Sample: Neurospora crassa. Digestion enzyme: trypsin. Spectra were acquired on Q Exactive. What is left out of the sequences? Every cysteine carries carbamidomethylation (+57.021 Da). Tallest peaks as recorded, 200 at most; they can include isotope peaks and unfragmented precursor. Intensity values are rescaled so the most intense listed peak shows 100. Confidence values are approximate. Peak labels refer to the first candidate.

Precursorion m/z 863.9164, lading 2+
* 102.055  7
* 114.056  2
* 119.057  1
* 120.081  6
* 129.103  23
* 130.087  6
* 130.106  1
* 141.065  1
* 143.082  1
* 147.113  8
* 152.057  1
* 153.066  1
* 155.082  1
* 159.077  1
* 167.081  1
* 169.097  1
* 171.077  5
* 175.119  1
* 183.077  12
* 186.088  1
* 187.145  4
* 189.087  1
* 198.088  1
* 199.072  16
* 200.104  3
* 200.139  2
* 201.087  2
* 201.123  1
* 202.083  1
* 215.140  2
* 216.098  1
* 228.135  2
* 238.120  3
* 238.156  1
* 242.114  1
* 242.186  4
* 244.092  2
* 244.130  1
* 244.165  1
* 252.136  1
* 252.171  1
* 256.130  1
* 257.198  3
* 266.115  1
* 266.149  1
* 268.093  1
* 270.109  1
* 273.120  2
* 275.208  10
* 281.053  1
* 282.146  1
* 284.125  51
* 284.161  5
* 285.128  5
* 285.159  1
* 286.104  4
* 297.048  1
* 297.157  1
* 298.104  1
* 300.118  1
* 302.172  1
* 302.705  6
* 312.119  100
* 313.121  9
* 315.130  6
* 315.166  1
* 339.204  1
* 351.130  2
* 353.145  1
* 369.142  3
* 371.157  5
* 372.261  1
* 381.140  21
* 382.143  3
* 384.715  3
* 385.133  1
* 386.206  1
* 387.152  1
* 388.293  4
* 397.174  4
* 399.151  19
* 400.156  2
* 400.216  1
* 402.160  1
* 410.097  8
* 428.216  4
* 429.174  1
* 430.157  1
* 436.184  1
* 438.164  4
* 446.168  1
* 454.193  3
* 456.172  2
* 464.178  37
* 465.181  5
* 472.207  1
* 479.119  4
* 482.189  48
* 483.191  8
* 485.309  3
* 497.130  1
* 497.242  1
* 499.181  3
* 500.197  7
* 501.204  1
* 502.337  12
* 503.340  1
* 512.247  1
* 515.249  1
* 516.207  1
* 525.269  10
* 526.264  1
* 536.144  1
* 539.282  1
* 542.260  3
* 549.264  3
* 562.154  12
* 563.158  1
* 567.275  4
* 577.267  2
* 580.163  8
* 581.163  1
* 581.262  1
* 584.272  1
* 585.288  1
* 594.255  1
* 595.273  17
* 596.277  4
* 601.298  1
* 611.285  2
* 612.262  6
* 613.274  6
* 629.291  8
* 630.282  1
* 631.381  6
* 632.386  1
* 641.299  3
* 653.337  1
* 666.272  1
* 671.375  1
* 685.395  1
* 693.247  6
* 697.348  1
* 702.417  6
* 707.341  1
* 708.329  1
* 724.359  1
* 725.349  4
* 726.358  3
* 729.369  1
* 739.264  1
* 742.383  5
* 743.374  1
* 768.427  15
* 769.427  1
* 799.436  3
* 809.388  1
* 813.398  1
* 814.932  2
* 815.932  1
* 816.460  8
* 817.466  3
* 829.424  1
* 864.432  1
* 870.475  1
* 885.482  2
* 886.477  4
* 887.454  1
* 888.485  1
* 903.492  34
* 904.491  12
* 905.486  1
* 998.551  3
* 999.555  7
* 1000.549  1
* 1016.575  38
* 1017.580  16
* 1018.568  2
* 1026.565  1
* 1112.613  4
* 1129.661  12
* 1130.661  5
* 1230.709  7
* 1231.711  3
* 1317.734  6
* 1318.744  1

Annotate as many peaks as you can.
102.06 imm E | 114.06 b1 | 129.10 y1-H2O | 130.09 y1-NH3 | 130.11 y1-H2O iso1 | 147.11 y1 | 171.08 int. ST-H2O | 183.08 b2-H3PO4 | 186.09 int. NA | 187.15 int. TI-CO | 189.09 int. ST | 200.14 int. NL-CO | 201.09 int. AE | 201.12 int. LS | 202.08 int. SN | 215.14 int. TI | 216.10 int. EN-CO | 228.14 int. NL | 242.19 int. LK | 244.09 int. EN | 257.20 y2-H2O | 273.12 int. SNA | 275.21 y2 | 281.05 b2 | 284.16 int. STI-H2O | 297.05 int. S(ph)E | 297.16 int. LSN-H2O | 302.17 int. STI | 312.12 b3-H3PO4 | 313.12 b3-H3PO4 iso1 | 315.13 int. NAE | 315.17 int. LSN | 386.21 int. LSNA | 388.29 y3 | 399.15 b4-H3PO4 | 400.16 b4-H3PO4 iso1 | 400.22 y7-NH3^2 | 402.16 int. SNAE | 410.10 b3 | 428.22 int. AENL | 429.17 int. NAEN | 479.12 b4-H2O | 485.31 y4-NH3 | 497.13 b4 | 500.20 b5-H3PO4 | 501.20 b5-H3PO4 iso1 | 502.34 y4 | 503.34 y4 iso1 | 580.16 b5-H2O | 581.16 b5-H2O iso1 | 631.38 y5 | 632.39 y5 iso1 | 685.40 y6-NH3 | 693.25 b6-H2O | 702.42 y6 | 799.44 y7-NH3 | 813.40 b8-H3PO4 | 814.93 p-H3PO4^2 | 816.46 y7 | 817.47 y7 iso1 | 885.48 y8-H2O | 903.49 y8 | 904.49 y8 iso1 | 999.56 y9-NH3 | 1016.58 y9 | 1017.58 y9 iso1 | 1129.66 y10 | 1130.66 y10 iso1 | 1230.71 y11 | 1231.71 y11 iso1 | 1317.73 y12 | 1318.74 y12 iso1

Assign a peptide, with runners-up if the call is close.
(ac)-AS(ph)ESTILSNAENLKK (confident)

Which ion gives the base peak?
For m/z 312.119, the assignment is b3-H3PO4: the first 3 residues (ASE), charge 1+ after loss of phosphoric acid.

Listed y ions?
y1, y2, y3, y4, y5, y6, y7, y8, y9, y10, y11 and y12.

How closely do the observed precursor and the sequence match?
m/z (calc) = 863.9166; error = -0.2 ppm.